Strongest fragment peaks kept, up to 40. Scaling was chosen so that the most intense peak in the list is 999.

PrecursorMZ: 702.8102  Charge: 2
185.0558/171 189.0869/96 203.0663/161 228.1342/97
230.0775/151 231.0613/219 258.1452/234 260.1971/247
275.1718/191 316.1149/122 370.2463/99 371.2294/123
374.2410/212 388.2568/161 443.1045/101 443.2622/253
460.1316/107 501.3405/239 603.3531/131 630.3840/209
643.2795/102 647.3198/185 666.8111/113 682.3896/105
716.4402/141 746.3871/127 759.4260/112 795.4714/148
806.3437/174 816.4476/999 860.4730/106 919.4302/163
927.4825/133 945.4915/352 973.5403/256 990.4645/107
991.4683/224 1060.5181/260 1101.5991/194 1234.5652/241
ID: DDNDEGEELQLK
How sure: confident
Alternatives: nothing close
Bonds covered: 9 of 11 | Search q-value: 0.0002 | Taxon: Saccharomyces cerevisiae | Observed mass: 1403.606 Da | Order not fixed by the main ion series: L11-K12
Peak assignments:
260.20 → y2+
388.26 → y3+
501.34 → y4+
630.38 → y5+
759.43 → y6+
816.45 → y7+
945.49 → y8+
1060.52 → y9+
231.06 → b2+
460.13 → b4+
370.25 → y3-H2O+
371.23 → y3-NH3+
927.48 → y8-H2O+
443.10 → b4-NH3+
203.07 → a2+
230.08 → DN internal
316.11 → EGE internal

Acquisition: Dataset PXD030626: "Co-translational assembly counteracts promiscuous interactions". The material is from Saccharomyces cerevisiae. Experimental condition: material: affinity pull-down eluate. Digest: trypsin. The measurements were made on Orbitrap Fusion Lumos. Processing: isotope clusters collapsed and converted to charge 1; other peaks left as measured.